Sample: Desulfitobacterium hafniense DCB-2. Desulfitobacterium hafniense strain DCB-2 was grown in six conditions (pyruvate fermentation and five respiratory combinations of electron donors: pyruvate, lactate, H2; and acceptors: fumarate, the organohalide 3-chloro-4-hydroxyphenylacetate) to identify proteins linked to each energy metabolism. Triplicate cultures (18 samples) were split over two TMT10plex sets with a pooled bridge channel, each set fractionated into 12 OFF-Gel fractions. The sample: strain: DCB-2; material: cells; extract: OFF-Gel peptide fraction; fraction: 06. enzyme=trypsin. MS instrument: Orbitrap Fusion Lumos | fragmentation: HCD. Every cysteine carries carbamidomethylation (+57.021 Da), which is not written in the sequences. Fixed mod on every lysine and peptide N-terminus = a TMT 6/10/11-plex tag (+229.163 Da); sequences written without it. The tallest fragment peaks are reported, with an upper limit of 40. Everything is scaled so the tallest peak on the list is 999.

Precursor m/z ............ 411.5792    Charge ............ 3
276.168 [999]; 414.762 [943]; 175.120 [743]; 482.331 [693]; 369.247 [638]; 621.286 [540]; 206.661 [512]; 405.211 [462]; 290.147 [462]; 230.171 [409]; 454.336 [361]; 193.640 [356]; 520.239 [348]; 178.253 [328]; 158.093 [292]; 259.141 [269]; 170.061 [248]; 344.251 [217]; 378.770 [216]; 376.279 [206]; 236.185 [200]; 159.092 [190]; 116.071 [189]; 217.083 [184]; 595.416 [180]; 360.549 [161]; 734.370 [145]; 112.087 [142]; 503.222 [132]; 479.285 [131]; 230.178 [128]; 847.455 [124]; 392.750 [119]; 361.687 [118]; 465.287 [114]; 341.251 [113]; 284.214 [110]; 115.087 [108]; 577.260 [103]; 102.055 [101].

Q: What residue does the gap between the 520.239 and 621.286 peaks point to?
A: The observed gap, 101.047, agrees with the residue mass of threonine (T), 101.048.

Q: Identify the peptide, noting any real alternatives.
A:
1. RIITDETR, very high

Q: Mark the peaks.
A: y1 +R = 175.12 | y2 +T = 276.17 | y3 +E = 405.21 | y4 +D = 520.24 | y5 +T = 621.29 | y6 +I = 734.37 | y7 +I = 847.46 | b1(2+) +R = 193.64 | b5(2+) = 414.76 | b6(2+) +E = 479.29 | y1-17 = 158.09 | y2-17 = 259.14 | b2-17 = 482.33 | b3-17 = 595.42 | int(TD) = 217.08 | imm(E) = 102.06 | imm(R-17) = 112.09 | tag ion = 230.17

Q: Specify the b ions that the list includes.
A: b1, b5 and b6.

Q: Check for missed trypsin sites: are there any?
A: The chain stayed uncut after R1, which makes 1.

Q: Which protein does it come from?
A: Ketol-acid reductoisomerase (NADP(+)) (ilvC, B8FU98), residues 265 to 272.

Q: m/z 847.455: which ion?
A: That's y7 at m/z 847.455, in other words the last 7 residues (IITDETR), charge 1+.